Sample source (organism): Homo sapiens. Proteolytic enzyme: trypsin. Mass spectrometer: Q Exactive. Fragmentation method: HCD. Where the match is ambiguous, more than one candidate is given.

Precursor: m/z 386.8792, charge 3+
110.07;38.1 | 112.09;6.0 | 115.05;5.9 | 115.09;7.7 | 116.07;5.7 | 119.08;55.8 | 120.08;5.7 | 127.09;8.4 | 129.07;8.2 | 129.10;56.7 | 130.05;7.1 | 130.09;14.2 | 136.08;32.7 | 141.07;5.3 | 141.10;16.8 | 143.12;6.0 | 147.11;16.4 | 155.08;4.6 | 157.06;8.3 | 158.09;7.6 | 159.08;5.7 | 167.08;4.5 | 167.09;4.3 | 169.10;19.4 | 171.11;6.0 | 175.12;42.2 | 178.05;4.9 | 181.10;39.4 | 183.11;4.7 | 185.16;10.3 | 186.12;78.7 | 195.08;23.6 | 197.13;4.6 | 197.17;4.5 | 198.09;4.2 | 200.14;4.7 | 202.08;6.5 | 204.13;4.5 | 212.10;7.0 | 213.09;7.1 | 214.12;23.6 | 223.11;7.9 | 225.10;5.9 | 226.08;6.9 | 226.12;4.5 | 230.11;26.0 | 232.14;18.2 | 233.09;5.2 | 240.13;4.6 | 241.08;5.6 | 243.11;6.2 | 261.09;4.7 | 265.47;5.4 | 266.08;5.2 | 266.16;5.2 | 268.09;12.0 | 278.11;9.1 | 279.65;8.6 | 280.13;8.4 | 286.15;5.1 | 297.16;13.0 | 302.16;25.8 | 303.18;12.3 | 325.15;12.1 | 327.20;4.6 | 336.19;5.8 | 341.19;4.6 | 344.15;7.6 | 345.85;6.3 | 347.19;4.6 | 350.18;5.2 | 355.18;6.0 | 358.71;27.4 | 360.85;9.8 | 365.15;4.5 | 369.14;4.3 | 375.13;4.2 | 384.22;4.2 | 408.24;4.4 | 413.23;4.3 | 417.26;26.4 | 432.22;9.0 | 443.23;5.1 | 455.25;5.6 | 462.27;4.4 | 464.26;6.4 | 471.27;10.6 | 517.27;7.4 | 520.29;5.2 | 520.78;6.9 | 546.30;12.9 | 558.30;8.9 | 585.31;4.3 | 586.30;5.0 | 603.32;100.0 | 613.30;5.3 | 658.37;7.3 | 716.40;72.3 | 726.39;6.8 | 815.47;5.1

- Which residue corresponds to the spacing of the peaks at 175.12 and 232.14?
  gap=57.02; residue=glycine (G); residue mass=57.02

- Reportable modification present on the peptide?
  Yes. Modification(s): carbamidomethylation on K8.

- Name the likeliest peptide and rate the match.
  TQNVLGEK[+57.0215]GR
Reliability: fairly high, 90%

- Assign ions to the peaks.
  imm R-NH3 112.09, y1-NH3 158.09, y1 175.12, b2-H2O 212.10, b2-NH3 213.09, b2 230.11, y2 232.14, y5++ 302.16, internal-NVL 327.20, b3 344.15, y6++ 358.71, internal-NVLG 384.22, y7++ 408.24, y3 417.26, b4 443.23, y9-H2O++ 520.29, y9-NH3++ 520.78, y4 546.30, y5-H2O 585.31, y5-NH3 586.30, y5 603.32, y6 716.40, y7 815.47

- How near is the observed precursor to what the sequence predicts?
  The expected m/z is 386.8790, making the error +0.4 ppm.